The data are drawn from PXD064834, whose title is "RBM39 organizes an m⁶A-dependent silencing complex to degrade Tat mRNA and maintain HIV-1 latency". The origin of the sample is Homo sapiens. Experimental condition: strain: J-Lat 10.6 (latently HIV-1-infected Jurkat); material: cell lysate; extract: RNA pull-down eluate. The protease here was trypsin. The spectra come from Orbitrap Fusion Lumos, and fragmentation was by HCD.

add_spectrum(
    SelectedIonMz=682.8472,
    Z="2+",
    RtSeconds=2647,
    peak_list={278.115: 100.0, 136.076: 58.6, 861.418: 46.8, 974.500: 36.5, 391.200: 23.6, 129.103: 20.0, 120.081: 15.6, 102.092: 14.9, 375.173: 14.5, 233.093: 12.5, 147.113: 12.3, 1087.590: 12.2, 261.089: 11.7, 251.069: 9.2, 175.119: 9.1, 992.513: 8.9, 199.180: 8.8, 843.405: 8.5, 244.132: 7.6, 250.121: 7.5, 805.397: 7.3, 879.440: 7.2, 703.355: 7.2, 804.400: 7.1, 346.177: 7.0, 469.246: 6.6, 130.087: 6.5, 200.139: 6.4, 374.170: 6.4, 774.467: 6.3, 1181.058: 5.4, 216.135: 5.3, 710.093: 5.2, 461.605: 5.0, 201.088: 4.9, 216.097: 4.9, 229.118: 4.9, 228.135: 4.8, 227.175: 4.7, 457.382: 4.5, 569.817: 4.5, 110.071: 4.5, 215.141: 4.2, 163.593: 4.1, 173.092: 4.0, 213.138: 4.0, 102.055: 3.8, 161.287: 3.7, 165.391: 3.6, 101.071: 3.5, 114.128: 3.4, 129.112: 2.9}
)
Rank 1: YNILGTNTIMD[-18.0106]K (prob. 90%)
Mods: dehydration on D11
Elemental formula: C60H97N15O19S
Calculated mass: 1363.6806 Da
Error: -0.5 ppm
Explained intensity: 70%
Bond coverage: 8 of 11
Observed mass: 1363.680 Da
Ion assignments: 129.10 y1-H2O+, 130.09 y1-NH3+, 136.08 Imm-Y, 147.11 y1+, 199.18 internal IL-CO, 200.14 internal NI-CO, 215.14 internal TI, 227.18 internal IL, 228.14 internal NI, 244.13 y2+, 250.12 a2+, 261.09 b2-NH3+, 278.12 b2+, 374.17 b3-NH3+, 375.17 y3+, 391.20 b3+, 703.36 y6+, 804.40 y7+, 805.40 y7+ iso1, 843.41 y8-H2O+, 861.42 y8+, 974.50 y9+, 1087.59 y10+